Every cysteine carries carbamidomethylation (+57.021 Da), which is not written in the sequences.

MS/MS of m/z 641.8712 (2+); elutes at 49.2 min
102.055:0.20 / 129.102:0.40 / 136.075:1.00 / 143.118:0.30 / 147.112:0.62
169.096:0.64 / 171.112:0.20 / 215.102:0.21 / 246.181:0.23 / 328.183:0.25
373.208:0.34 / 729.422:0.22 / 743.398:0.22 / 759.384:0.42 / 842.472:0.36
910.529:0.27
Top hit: VDLLVVRDPEK
How sure: firm, 99%
Mods: none; Chemical formula: C57H99N15O18; Error: -1.1 ppm; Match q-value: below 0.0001; Protein match: Universal stress protein (IGS65_009305, A0AAX1K329); Measured neutral mass: 1281.728 Da
Ions assigned:
mz,ion
147.112,y1
129.102,y1-H2O
842.472,y7
373.208,y3
910.529,b8
328.183,b3
743.398,y6
215.102,b2
102.055,imm(E)

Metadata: The analysed material came from Streptococcus mutans serotype C. Sample details: material: cytoplasmic membrane; medium: Terleckyj defined medium; genotype: sfp deletion. Proteins were proteolysed with trypsin. For these measurements the instrument was Q Exactive HF.